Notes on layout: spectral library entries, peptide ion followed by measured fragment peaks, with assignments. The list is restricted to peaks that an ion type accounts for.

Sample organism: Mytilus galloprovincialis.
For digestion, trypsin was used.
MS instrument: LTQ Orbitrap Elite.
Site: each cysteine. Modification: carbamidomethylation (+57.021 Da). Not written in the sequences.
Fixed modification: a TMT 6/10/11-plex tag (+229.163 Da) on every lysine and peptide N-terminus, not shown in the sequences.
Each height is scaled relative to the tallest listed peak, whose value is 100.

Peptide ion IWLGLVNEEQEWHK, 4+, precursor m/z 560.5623
101.070 23% imm Q; 230.170 53% whole tag; 343.254 35% b1; 376.275 32% y1; 513.335 50% y2; 529.333 74% b2; 642.413 35% b3; 699.441 100% b4; 812.519 34% b5
ID confidence: secure

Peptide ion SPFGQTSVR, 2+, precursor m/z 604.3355
158.093 7% y1-NH3; 175.119 29% y1; 230.171 100% whole tag; 289.208 20% a1; 317.202 23% b1; 561.325 15% b3; 618.346 13% b4; 746.405 23% b5; 891.468 65% y8
ID confidence: secure

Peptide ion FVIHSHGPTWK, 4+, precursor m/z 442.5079
110.071 64% imm H; 120.081 15% imm F; 159.092 43% imm W; 230.170 100% whole tag; 376.276 49% y1; 377.239 21% b1; 476.308 26% b2; 562.356 25% y2; 589.392 18% b3; 726.451 8% b4;
813.486 9% b5
ID confidence: secure

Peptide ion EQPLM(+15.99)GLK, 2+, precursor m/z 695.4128
230.170 100% whole tag; 331.218 31% a1; 359.213 64% b1; 376.275 37% y1; 459.276 36% a2; 487.271 69% b2; 489.359 10% y2; 546.381 39% y3; 584.324 14% b3; 629.419 34% y4-CH4SO;
669.413 32% a4; 697.409 28% b4; 742.503 10% y5-CH4SO; 780.446 11% b5-CH4SO; 837.465 11% b6-CH4SO; 839.554 86% y6-CH4SO; 903.557 8% y6
ID confidence: secure

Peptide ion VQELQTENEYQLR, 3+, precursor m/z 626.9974
101.071 19% imm Q; 102.055 15% imm E; 175.119 14% y1; 230.171 24% whole tag; 329.239 11% b1; 457.297 46% b2; 558.345 17% a3; 579.323 22% y4; 586.340 100% b3; 671.429 18% a4;
699.425 40% b4; 822.412 42% y6; 933.437 14% y7-H2O; 1052.499 38% y8
ID confidence: secure